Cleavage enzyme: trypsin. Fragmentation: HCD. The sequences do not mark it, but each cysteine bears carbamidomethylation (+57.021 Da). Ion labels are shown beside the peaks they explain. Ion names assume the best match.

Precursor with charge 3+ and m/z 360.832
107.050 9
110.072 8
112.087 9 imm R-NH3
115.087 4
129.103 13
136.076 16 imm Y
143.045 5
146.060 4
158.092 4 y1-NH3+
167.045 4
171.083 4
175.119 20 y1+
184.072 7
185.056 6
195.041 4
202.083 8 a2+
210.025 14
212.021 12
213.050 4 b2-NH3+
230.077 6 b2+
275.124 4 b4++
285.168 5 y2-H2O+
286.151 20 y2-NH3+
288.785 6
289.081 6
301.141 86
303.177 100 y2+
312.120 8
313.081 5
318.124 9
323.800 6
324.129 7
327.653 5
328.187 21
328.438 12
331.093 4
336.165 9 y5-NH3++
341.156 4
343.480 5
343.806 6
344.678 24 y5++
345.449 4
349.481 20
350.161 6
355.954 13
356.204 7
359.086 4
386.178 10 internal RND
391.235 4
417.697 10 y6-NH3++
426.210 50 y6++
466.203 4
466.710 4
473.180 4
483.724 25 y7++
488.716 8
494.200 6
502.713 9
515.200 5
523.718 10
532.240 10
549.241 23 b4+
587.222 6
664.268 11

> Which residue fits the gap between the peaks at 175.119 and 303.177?
Observed 128.058, residue mass 128.059, matched to glutamine (Q).

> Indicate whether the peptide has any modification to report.
None to report.

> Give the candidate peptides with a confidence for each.
NDYRNDQR
Confidence: high, 99%